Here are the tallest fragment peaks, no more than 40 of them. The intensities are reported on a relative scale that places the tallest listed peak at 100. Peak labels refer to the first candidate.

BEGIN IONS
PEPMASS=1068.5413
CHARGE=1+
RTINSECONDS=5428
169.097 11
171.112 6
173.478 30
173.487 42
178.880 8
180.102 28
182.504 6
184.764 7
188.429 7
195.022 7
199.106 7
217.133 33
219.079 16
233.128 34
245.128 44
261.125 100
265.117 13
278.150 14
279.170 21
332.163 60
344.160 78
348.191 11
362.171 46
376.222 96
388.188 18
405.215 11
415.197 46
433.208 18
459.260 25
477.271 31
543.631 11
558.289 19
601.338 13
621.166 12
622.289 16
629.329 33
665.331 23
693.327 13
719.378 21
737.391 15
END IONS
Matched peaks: 279.170 -> y2 +FL; 376.222 -> y3 +P; 477.271 -> y4 +T; 737.391 -> y6 +PY; 261.125 -> b2 +LM[Oxidation]; 332.163 -> b3 +A; 693.327 -> b6 +PYT; 459.260 -> y4-H2O; 719.378 -> y6-H2O; 629.329 -> b6-CH4SO; 665.331 -> a6; 344.160 -> int(PYT-H2O); 362.171 -> int(PYT); 433.208 -> int(APYT)
ID: LM[Oxidation]APYTPFL
Assignment confidence: firm
Alternative assignments: nothing close
Molecular formula: C52H77N9O13S | Monoisotopic mass: 1067.5362 Da | Precursor error: -2.0 ppm | Bond coverage: 5 of 8 | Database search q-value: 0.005 | From protein: Isoleucine--tRNA ligase, cytoplasmic (IARS1, P41252) | Residues: 768-776 | Species: Homo sapiens

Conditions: Sample species: Homo sapiens. Experimental condition: run type: fraction series; strain: SK-N-MC expressing HLA-A*02:01; material: cells; health: Ewing sarcoma; treatment: untreated; extract: HLA class I peptides (bb7.2 immunoprecipitation); fraction: 5. Take into account that no protease digestion was applied to these peptides. Mass spectrometer used: Orbitrap Fusion.